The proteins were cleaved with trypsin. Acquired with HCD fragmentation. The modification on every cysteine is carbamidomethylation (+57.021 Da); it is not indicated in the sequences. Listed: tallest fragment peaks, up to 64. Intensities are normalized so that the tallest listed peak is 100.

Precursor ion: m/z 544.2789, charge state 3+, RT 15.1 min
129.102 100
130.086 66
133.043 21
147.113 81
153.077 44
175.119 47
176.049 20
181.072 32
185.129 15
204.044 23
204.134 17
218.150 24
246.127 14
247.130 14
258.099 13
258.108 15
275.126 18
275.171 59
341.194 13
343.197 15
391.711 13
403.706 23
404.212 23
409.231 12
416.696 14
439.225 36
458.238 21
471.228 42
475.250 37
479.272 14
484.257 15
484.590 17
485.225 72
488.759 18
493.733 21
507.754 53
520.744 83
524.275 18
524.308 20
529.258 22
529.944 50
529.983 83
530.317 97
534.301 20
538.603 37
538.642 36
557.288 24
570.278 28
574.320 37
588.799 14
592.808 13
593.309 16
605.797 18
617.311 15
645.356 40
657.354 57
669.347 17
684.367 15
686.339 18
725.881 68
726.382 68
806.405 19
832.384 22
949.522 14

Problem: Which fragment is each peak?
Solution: 147.113 is y1, 218.150 is y2, 275.171 is y3, 404.212 is y4, 475.250 is y5, 574.320 is y6, 645.356 is y7, 391.711 is y8^2+, 657.354 is y12^2+, 725.881 is y13^2+, 484.257 is y13^3+, 181.072 is b1, 529.258 is b8^2+, 129.102 is y1-H2O, 130.086 is y1-NH3, 557.288 is y6-NH3, 832.384 is b6-NH3, 416.696 is b6-NH3^2+, 485.225 is b7-NH3^2+, 520.744 is b8-NH3^2+, 570.278 is b9-NH3^2+, 605.797 is b10-NH3^2+, 153.077 is a1, 538.603 is p-NH3^3+, 258.108 is int(AEG), 484.590 is y13^3+ isotope, 726.382 is y13^2+ isotope

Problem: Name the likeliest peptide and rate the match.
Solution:
- [+43.0058]-HHFRVEHAVAEGAK	confident, 99%